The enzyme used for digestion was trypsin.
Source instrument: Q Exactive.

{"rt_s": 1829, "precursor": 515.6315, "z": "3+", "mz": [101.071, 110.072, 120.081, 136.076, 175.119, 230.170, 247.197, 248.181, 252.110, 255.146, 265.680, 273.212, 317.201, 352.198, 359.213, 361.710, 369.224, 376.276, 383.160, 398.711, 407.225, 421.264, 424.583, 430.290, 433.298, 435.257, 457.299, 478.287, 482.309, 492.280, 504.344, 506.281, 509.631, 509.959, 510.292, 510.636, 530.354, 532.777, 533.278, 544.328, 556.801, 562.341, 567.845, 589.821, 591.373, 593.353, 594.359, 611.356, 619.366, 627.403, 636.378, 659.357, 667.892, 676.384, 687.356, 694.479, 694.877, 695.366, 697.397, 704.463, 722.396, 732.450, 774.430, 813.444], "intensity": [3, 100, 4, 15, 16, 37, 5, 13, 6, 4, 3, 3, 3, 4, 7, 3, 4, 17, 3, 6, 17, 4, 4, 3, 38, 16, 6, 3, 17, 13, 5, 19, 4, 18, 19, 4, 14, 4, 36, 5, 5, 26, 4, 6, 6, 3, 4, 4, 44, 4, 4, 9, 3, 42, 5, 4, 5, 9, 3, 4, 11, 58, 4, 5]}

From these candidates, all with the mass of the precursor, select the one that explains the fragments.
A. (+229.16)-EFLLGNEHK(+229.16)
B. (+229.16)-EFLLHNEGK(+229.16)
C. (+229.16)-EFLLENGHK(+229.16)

Candidate B.

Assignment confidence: high, 99%
Matched peaks:
376.28  y1
433.30  y2
562.34  y3
676.38  y4
813.44  y5
407.23  y5^2
359.21  b1
506.28  b2
619.37  b3
732.45  b4
435.26  b5^2
492.28  b6^2
556.80  b7^2
544.33  y3-H2O
659.36  y4-NH3
398.71  y5-NH3^2
478.29  a2
591.37  a3
509.63  precursor-H2O^3
509.96  precursor-NH3^3
252.11  internal HN
110.07  immonium H
120.08  immonium F
230.17  cleaved tag
510.29  precursor-NH3^3 iso1